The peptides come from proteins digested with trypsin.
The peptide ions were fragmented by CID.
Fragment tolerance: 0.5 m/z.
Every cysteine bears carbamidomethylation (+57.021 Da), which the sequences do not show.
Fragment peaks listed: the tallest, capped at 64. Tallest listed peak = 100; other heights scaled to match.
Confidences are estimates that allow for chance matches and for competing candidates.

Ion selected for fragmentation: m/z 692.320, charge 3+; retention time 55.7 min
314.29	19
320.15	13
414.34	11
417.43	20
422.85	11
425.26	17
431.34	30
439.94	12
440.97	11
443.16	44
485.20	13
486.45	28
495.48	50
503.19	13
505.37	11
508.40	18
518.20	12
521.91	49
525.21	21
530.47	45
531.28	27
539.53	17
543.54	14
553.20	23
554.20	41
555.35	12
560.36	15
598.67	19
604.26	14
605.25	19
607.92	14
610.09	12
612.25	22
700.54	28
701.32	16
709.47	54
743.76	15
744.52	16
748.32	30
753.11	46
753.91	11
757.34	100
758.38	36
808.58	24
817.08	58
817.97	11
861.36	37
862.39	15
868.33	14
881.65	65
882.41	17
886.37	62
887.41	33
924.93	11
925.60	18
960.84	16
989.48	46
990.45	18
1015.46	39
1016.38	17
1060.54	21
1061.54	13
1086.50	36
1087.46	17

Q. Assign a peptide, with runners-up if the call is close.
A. YRQGENLQAEEVSQESAH (confidence 0.99)

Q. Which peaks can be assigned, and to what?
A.
443.16 y4
757.34 y7
886.37 y8
1015.46 y9
508.40 y9 2+
1086.50 y10
607.92 y11 2+
320.15 b2
505.37 b4
748.32 b6
861.36 b7
431.34 b7 2+
989.48 b8
495.48 b8 2+
1060.54 b9
709.47 b12 2+
753.11 b13 2+
817.08 b14 2+
881.65 b15 2+
924.93 b16 2+
553.20 y5-H2O
868.33 y8-H2O
521.91 b9-H2O 2+
758.38 y7 isotope
862.39 b7 isotope
887.41 y8 isotope
990.45 b8 isotope
1016.38 y9 isotope
1061.54 b9 isotope
1087.46 y10 isotope

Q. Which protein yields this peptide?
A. Peptidase (B9G79_12430, A0A1Z3NA32, Bdellovibrio bacteriovorus), residues 272 to 289.